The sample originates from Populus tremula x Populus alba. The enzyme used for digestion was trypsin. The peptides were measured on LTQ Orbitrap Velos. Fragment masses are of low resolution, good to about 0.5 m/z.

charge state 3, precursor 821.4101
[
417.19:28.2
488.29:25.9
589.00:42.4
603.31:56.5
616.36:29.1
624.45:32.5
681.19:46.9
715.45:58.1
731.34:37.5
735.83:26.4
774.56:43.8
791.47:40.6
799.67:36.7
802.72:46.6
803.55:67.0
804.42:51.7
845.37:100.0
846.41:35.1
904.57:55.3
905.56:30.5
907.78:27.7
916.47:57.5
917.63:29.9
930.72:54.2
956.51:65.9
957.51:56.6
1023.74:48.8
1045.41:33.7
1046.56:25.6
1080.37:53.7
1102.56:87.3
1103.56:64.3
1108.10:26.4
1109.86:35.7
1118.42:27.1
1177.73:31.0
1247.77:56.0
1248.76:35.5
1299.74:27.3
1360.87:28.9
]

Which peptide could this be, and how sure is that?
VQLADTYLSNAALGEANQDAIER, 99%

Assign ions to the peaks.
{"417.19": "y3", "488.29": "y4", "589.00": "b11++", "603.31": "y5", "624.45": "b12++", "681.19": "b13++", "731.34": "y6", "791.47": "b7", "845.37": "y7", "846.41": "y7 isotope", "904.57": "b8", "905.56": "b8 isotope", "916.47": "y8", "917.63": "y8 isotope", "930.72": "b18++", "1023.74": "b20++", "1045.41": "y9", "1046.56": "y9 isotope", "1080.37": "b21++", "1102.56": "y10", "1103.56": "y10 isotope", "1118.42": "y21++", "1247.77": "b12", "1248.76": "b12 isotope", "1360.87": "b13"}

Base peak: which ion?
The ion at m/z 845.37 is y7, corresponding to the last 7 residues (NQDAIER), charge 1+.

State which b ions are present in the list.
b7, b8, b11, b12, b13, b18, b20 and b21.

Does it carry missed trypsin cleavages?
None were missed.

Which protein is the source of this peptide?
Uncharacterized protein (D5086_015908, A0ACC4BT51), residues 413 to 435.